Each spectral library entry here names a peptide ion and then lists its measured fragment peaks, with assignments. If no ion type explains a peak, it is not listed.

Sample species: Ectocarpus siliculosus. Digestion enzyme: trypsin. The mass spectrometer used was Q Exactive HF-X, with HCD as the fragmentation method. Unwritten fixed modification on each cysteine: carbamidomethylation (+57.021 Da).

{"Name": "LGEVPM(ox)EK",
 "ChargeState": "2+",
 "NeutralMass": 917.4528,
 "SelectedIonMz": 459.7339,
 "mz": [70.066,72.082,84.045,84.081,86.097,101.108,102.056,129.103,130.087,143.118,147.113,171.113,258.145,300.155,456.245,520.244,619.312,805.380],
 "intensity": [155,554,84,168,999,152,115,509,168,121,630,276,56,121,100,266,57,55],
 "ann": ["imm(P)","imm(V)","imm(E-H2O)","imm(K-NH3)","imm(L/I)","imm(K)","imm(E)","y(1)-H2O+","y(1)-NH3+","a(2)+","y(1)+","b(2)+","y(2)-H2O+","b(3)+","y(4)-CH4SO+","y(4)+","y(5)+","y(7)+"]}
Conf.: near certain, 99%

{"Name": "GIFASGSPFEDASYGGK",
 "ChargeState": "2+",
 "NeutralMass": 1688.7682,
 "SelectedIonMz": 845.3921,
 "mz": [120.081,129.102,130.087,136.076,143.118,147.113,171.113,186.124,191.118,204.135,219.113,261.157,306.145,318.181,363.166,389.219,424.219,448.258,476.251,489.199,511.252,535.743,582.290,602.298,697.316,826.357,973.421,1070.475,1157.515,1214.536,1301.567,1372.605],
 "intensity": [999,238,62,314,271,116,215,83,110,55,142,174,79,533,58,91,143,74,58,93,173,173,185,80,138,97,65,709,160,265,348,137],
 "ann": ["imm(F)","y(1)-H2O+","y(1)-NH3+","imm(Y)","a(2)+","y(1)+","b(2)+","y(2)-H2O+","FA-CO internal","y(2)+","FA internal","y(3)+","FAS internal","b(3)+","FASG internal","b(4)+","y(4)+","a(5)+","b(5)+","PFED internal","y(5)+","y(10)++","y(6)+","b(7)-H2O+","y(7)+","y(8)+","y(9)+","y(10)+","y(11)+","y(12)+","y(13)+","y(14)+"]}
Conf.: near certain, 99%

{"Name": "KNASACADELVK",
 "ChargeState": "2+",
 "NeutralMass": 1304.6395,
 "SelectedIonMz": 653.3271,
 "mz": [101.108,102.056,129.103,130.087,147.113,226.120,243.143,246.181,488.308,632.285,644.815,818.337,834.399,905.437,947.389,992.473,1060.476,1063.509,1177.551],
 "intensity": [100,128,999,277,556,87,77,162,94,71,219,86,103,197,173,130,195,183,269],
 "ann": ["a(1)+","imm(E)","y(1)-H2O+","y(1)-NH3+","y(1)+","b(2)-NH3+","b(2)+","y(2)+","y(4)+","b(6)+","prec-NH3++","b(8)+","y(7)+","y(8)+","b(9)+","y(9)+","b(10)+","y(10)+","y(11)+"]}
Conf.: near certain, 99%

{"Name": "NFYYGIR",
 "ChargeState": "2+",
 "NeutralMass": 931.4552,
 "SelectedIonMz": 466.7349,
 "mz": [86.097,87.056,120.081,136.076,158.093,175.119,234.124,245.093,262.119,328.198,345.225,384.156,425.183,491.262,508.289,654.328,671.352],
 "intensity": [295,92,669,400,62,287,999,87,148,66,354,47,93,42,653,61,693],
 "ann": ["imm(L/I)","a(1)+","imm(F)","imm(Y)","y(1)-NH3+","y(1)+","a(2)+","b(2)-NH3+","b(2)+","y(3)-NH3+","y(3)+","YYG internal","b(3)+","y(4)-NH3+","y(4)+","y(5)-NH3+","y(5)+"]}
Conf.: near certain, 99%

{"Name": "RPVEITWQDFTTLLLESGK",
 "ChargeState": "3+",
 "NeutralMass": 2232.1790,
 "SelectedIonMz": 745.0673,
 "mz": [159.091,204.134,291.165,420.209,482.269,533.292,563.286,595.353,646.380,678.385,696.405,759.454,860.515,961.566,1010.526,1108.619,1125.571,1223.644],
 "intensity": [999,579,361,325,224,381,306,266,624,285,952,329,526,552,254,263,697,311],
 "ann": ["imm(W)","y(2)+","y(3)+","y(4)+","b(4)+","y(5)+","b(9)++","b(5)+","y(6)+","b(6)-H2O+","b(6)+","y(7)+","y(8)+","y(9)+","b(8)+","y(10)+","b(9)+","y(11)+"]}
Conf.: near certain, 99%